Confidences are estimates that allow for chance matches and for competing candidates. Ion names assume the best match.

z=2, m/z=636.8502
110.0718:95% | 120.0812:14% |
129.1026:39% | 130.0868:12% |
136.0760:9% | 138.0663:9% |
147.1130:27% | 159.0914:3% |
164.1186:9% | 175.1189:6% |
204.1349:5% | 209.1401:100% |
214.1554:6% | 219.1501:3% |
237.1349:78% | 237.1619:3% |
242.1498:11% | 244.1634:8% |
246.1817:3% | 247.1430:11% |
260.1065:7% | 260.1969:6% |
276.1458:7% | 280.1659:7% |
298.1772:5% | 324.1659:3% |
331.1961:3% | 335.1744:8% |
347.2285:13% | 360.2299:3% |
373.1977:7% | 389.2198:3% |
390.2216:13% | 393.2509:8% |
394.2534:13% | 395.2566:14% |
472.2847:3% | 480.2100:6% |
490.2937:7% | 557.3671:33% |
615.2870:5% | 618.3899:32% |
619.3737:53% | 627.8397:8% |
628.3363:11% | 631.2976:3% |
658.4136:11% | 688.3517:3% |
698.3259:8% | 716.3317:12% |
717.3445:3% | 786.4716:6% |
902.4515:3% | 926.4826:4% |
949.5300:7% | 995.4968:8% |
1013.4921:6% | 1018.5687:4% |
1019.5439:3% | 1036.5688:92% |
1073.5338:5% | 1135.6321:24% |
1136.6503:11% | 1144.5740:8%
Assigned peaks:
y1+ 147.1130
y2+ 260.1969
y3+ 347.2285
y5+ 557.3671
y6+ 658.4136
y7+ 786.4716
y8+ 949.5300
y9+ 1036.5688
y10+ 1135.6321
b2+ 237.1349
b3+ 324.1659
b5+ 615.2870
b6+ 716.3317
b8+ 926.4826
b9+ 1013.4921
y1-H2O+ 129.1026
y1-NH3+ 130.0868
y9-H2O+ 1018.5687
y9-NH3+ 1019.5439
b6-H2O+ 698.3259
b9-H2O+ 995.4968
a2+ 209.1401
precursor-H2O++ 627.8397
precursor-NH3++ 628.3363
internal-PLS-H2O 280.1659
internal-PLS 298.1772
internal-SYQT 480.2100
imm H 110.0718
imm Y 136.0760
Proposed peptide: HVSYQTPLSLK
Match confidence: high, 99%
Modifications: none | Explained intensity: 68% | From protein: Adenosine deaminase (ADA, Q5ZKP6) | Protein's organism: Gallus gallus | Stretches of unproven order: P7-L8

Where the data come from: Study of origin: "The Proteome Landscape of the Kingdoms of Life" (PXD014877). Automated in-StageTip (PreOmics iST) lysis, reduction and alkylation at 95 °C, trypsin/LysC digestion; eukaryotic peptides fractionated into 8 high-pH reversed-phase fractions; nanoLC on uPAC micropillar columns, label-free DDA on Q Exactive HF-X. Sample conditions: organism: Gallus gallus; fraction: high-pH fraction 7. Proteolysis: trypsin. MS/MS fragmentation: HCD.